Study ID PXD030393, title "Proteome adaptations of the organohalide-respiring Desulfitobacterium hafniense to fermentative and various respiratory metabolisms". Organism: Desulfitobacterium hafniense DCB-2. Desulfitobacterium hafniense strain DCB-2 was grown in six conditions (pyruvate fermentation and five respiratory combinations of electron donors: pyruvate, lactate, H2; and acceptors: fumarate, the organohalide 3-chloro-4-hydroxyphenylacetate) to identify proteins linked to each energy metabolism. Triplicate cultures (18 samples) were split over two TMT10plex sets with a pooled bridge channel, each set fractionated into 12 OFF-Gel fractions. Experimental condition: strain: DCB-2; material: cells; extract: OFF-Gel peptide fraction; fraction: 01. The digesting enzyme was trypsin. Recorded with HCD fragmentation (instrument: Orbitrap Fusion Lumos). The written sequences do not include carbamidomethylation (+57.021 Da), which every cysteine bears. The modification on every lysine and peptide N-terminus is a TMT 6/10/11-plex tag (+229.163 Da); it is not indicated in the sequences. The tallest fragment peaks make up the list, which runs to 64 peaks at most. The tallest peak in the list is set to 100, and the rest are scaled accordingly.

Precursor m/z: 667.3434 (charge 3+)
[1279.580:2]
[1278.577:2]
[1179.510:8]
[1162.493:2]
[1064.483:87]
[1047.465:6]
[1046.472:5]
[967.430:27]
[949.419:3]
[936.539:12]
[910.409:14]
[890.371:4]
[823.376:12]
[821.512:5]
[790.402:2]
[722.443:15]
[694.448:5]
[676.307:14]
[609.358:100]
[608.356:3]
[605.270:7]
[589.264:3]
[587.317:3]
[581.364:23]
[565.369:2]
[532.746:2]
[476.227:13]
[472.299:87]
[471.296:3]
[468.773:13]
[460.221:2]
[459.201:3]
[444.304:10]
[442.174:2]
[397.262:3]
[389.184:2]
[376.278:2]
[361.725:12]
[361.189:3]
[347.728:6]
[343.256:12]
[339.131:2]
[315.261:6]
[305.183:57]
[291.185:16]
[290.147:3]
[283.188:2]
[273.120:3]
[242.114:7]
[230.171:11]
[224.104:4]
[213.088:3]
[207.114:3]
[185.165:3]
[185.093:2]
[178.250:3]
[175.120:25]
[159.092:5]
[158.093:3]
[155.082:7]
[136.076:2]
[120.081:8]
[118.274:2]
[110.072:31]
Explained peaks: {"110.07": "imm(H)", "120.08": "imm(F)", "155.08": "internal-PG", "158.09": "y1-NH3", "159.09": "imm(W)", "175.12": "y1", "185.09": "internal-DP-CO", "213.09": "internal-DP", "224.10": "internal-PGS-H2O", "230.17": "tag ion", "242.11": "internal-PGS", "273.12": "y2-NH3", "290.15": "y2", "305.18": "b3++", "315.26": "a1", "343.26": "b1", "361.73": "b4++", "389.18": "internal-PGSF", "444.30": "a2", "459.20": "y3-NH3", "460.22": "internal-PGSFA", "468.77": "b6++", "472.30": "b2", "476.23": "y3", "532.75": "y9++", "581.36": "a3", "589.26": "internal-PGSFAE", "605.27": "y4", "609.36": "b3", "676.31": "y5", "694.45": "a4", "722.44": "b4", "821.51": "b5", "823.38": "y6", "910.41": "y7", "936.54": "b6", "949.42": "y8-H2O", "967.43": "y8", "1046.47": "y9-H2O", "1047.47": "y9-NH3", "1064.48": "y9", "1162.49": "y10-NH3", "1179.51": "y10", "1278.58": "y11", "1279.58": "y11 isotope"}
Peptide: LEHLVDPGSFAEWDR, 0.99
Modified residues: only the fixed ones
Cleavages seen: 14 of 14
Taxon: Desulfitobacterium hafniense
Neutral mass: 1999.008 Da
Order not fixed by the main ion series: none